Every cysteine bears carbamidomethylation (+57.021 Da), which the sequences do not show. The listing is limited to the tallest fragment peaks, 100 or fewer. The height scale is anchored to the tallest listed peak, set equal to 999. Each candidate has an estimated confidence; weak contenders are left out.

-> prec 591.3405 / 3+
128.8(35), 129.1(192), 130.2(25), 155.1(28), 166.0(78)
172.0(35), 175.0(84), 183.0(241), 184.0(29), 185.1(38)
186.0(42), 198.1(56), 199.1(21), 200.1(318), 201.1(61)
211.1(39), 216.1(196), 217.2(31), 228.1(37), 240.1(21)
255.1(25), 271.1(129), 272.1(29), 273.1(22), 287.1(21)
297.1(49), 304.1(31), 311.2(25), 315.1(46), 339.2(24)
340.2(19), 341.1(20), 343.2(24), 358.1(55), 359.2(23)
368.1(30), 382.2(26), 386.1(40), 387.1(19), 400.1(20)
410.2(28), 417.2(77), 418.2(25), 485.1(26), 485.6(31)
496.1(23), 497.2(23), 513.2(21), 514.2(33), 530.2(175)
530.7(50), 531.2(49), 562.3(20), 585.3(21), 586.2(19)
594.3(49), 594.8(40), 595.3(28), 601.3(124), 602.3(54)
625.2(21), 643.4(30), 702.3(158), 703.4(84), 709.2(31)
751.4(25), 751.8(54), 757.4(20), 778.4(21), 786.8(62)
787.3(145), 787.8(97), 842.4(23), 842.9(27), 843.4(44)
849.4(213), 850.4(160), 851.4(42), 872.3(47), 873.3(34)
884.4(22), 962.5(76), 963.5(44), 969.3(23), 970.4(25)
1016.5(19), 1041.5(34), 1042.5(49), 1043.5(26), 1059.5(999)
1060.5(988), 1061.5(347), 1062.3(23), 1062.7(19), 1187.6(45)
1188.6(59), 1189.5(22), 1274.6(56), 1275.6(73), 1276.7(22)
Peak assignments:
ion	m/z
y1 +R	175.0
y2 +E	304.1
y3 +I	417.2
y4 +L	530.2
y5 +A	601.3
y6 +T	702.3
y7 +F	849.4
y8 +I	962.5
y9 +P	1059.5
y10 +K	1187.6
y10^2	594.3
y14^2	751.4
y15^2 +A	787.3
b2 +AQ	200.1
b3 +A	271.1
y4-NH3	513.2
b2-NH3	183.0
b5-NH3	368.1
a2	172.0
y3 iso1	418.2
y5 iso1	602.3
y6 iso1	703.4
y8 iso1	963.5
Potential peptides:
#1 AQAGGLSKPIFTALIER (prob. 99%)
Modifications: none | Calculated mass: 1770.9992 Da | Precursor error: +0.3 ppm | Explained intensity: 42% | Organism: Trichodesmium erythraeum | Observed mass: 1771.000 Da | Order taken from the database: A1-Q2, G4-S7

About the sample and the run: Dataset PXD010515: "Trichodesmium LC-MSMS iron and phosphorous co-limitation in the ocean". Source organism: Trichodesmium erythraeum IMS101. Conditions of this sample: strain: IMS101. Protein cleavage by trypsin. Spectra from Orbitrap Fusion. Fragment tolerance: 0.5 m/z.